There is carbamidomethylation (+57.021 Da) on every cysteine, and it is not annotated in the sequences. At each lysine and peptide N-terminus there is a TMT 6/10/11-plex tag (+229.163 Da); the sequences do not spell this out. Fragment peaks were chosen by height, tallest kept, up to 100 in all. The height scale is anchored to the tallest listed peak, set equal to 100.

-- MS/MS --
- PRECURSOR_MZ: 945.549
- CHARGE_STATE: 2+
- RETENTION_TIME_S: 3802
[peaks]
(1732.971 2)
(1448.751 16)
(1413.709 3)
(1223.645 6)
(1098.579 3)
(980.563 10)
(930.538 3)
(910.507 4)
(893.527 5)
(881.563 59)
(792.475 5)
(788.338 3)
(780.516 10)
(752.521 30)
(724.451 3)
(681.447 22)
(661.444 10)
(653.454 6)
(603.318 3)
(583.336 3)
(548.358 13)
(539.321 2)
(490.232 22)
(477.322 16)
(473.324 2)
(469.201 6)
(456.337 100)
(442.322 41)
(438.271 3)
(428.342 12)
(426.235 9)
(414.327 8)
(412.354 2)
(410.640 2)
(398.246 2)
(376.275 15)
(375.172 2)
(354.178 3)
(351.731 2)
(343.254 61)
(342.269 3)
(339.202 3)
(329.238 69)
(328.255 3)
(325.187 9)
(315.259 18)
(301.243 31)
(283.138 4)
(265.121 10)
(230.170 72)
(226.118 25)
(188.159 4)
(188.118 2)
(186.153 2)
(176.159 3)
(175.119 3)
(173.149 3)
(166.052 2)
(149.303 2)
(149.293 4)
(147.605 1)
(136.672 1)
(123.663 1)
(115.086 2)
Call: VIPQGADSTMLATK - 90%
Formula: C77[13C]8H146N18[15N]2O25S | Theoretical neutral mass: 1889.0698 Da | Intensity explained: 43% | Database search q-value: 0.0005 | Protein match: Nuclear pore complex protein Nup214 (Nup214, Q80U93) | Residues: 1066-1079 | Species: Mus musculus | Residues whose order the peaks leave open: P3-Q4, A6-D7
Fragment matches:
230.170: whole tag
283.138: int PQG
301.243: a1
329.238: b1
339.202: int IPQ
354.178: int PQGA
376.275: y1
414.327: a2
442.322: b2
469.201: int PQGAD
477.322: y2
548.358: y3
603.318: y10-H2O(2+)
661.444: y4
724.451: b5
792.475: y5
893.527: y6
910.507: b7
980.563: y7
1098.579: b9
1223.645: y10
1448.751: y12

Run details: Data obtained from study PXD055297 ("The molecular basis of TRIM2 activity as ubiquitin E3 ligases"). Organisms in this study: Homo sapiens and Mus musculus. Conditions of this sample: method: TMT isobaric labelling, high pH reversed-phase fractionation, nanoLC-MS/MS DDA; fraction: fraction 3. Protein cleavage by trypsin. Acquired with HCD fragmentation.